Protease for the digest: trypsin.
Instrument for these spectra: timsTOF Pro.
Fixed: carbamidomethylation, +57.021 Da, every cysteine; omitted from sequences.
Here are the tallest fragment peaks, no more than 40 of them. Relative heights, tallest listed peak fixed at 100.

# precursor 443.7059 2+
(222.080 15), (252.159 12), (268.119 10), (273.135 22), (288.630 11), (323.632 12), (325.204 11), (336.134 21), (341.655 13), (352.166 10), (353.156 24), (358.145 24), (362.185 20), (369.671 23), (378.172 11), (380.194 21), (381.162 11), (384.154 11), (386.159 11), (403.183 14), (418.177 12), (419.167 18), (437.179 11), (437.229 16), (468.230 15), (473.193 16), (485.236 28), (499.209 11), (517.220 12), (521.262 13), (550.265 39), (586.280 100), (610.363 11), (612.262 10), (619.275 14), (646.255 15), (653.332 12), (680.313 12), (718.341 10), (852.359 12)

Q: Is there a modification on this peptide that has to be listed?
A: Negative.

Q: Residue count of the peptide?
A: Number of residues: 7.

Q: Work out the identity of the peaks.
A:
- 336.134: y3
- 473.193: y4
- 586.280: y5
- 680.313: b5
- 273.135: a2
- 362.185: internal LHE-18
- 380.194: internal LHE
- 437.229: internal WLH

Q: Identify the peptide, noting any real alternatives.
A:
#1 NWLHEST (0.95)

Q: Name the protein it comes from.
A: Flagellar M-ring protein (fliF, Q04954), residues 530 to 536.

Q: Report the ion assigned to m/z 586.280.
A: Ion y5 is the peak at m/z 586.280: the last 5 residues (LHEST), charge 1+.

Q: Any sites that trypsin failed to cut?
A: None present.

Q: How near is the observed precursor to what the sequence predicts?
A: The calculated value is m/z 443.7063, and the resulting error is -0.9 ppm.